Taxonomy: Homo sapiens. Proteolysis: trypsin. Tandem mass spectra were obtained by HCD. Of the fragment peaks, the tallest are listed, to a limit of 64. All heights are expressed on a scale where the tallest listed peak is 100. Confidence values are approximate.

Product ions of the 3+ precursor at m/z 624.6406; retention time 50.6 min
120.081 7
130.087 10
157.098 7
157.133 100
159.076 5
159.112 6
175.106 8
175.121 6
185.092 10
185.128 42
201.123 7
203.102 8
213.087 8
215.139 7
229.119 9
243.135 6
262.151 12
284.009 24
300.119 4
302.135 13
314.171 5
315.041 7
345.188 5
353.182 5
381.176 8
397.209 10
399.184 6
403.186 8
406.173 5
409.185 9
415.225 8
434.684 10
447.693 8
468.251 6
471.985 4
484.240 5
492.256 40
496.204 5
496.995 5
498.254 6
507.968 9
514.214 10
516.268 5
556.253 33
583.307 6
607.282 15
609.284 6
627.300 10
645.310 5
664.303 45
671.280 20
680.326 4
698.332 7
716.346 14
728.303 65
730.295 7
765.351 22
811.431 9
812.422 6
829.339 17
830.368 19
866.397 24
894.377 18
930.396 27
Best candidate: ALETSVDLITTGDFM(ox)SR
Confidence in the match: 0.99
Mods: oxidation on M15 | Formula: C79H130N20O30S | Monoisotopic mass: 1870.8982 Da | Error: +0.9 ppm | Explained intensity: 70% | Observed mass: 1870.900 Da
Matched peaks: 157.133 a2 | 728.303 y6 | 664.303 y6-CH4SO | 185.128 b2 | 492.256 y4-CH4SO | 556.253 y4 | 930.396 y8 | 866.397 y8-CH4SO | 765.351 y7-CH4SO | 671.280 y5 | 607.282 y5-CH4SO | 716.346 b7 | 302.135 int SVD | 262.151 y2 | 627.300 y11-H2O^2 | 185.092 int TT-H2O | 397.209 b4-H2O | 229.119 int DL | 409.185 y3 | 203.102 int TT | 175.106 int TT-CO | 215.139 int IT | 120.081 imm F | 698.332 b7-H2O | 201.123 int DL-CO | 583.307 b6-H2O | 175.121 y1 | 243.135 int LE | 159.076 int TG | 345.188 y3-CH4SO | 314.171 b3 | 406.173 y7-H2O^2 | 484.240 b5-H2O